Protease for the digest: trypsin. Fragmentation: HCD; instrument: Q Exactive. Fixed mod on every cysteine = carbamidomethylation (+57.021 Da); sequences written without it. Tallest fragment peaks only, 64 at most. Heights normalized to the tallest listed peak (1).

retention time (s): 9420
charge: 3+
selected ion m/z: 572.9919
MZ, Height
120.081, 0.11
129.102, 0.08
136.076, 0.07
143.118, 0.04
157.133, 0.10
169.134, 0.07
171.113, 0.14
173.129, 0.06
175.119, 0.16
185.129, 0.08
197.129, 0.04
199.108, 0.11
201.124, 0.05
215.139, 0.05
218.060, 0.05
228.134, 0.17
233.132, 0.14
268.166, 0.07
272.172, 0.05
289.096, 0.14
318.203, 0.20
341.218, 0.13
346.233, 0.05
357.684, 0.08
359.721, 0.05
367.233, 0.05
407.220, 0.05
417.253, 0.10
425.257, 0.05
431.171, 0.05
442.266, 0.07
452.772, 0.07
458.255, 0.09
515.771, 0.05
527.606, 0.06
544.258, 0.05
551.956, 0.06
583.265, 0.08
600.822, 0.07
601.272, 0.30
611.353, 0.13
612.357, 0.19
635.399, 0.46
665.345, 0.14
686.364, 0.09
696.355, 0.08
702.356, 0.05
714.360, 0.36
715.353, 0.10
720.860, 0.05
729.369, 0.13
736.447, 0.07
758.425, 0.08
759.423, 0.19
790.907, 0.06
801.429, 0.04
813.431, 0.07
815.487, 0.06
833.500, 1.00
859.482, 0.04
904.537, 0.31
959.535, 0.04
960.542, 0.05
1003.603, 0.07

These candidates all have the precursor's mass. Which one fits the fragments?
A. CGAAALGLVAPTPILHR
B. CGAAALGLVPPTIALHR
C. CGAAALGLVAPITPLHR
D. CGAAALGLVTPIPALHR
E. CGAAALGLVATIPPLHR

A, i.e. CGAAALGLVAPTPILHR.

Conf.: 0.99
Ions assigned: int. LG-CO at 143.118, int. AL-CO at 157.133, int. LG at 171.113, y1 at 175.119, int. AL at 185.129, int. PT at 199.108, b2 at 218.060, int. VAP at 268.166, b3 at 289.096, y5++ at 318.203, int. GLVA at 341.218, y6-H2O++ at 359.721, y7++ at 417.253, y3 at 425.257, b5 at 431.171, y8++ at 452.772, b6 at 544.258, b7-H2O at 583.265, b7 at 601.272, y5 at 635.399, a8 at 686.364, b8-H2O at 696.355, b8 at 714.360, y6 at 736.447, b9 at 813.431, y7-H2O at 815.487, y7 at 833.500, y8 at 904.537, y9 at 1003.603